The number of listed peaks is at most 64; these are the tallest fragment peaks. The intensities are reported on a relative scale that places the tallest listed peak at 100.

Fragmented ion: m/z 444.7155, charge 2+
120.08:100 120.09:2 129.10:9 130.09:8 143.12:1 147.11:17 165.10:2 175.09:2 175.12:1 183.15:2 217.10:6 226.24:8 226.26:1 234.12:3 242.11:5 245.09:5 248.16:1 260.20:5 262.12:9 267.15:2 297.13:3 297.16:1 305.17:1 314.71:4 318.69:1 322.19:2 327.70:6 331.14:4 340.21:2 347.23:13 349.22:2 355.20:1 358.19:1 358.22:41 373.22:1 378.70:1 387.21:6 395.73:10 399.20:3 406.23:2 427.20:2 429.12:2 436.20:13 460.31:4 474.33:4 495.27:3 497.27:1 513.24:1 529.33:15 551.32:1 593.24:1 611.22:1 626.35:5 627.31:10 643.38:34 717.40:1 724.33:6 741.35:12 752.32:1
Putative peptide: FNS(ph)LSLK, probability 0.40; FNS(ph)ISLK, probability 0.40; FNS(ph)LSIK, probability 0.20
I/L variants: identical fragment masses.
Precursor neutral mass: 887.416 Da
Explained peaks (first sequence): y1 = 147.11, y2 = 260.20, y3 = 347.23, y4 = 460.31, y5 = 627.31, y6 = 741.35, b2 = 262.12, b3 = 429.12, y1-18 = 129.10, y1-17 = 130.09, y5-98 = 529.33, y6-98 = 643.38, y6-17 = 724.33, y6-98^2 = 322.19, b2-17 = 245.09, b3-98 = 331.14, b5-18 = 611.22, a2 = 234.12, precursor-98^2 = 395.73, precursor-17^2 = 436.20, immonium F = 120.08

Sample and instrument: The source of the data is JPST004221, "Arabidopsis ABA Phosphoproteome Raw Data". The material is from Arabidopsis thaliana. The sample was digested using trypsin. Setup: Q Exactive, HCD.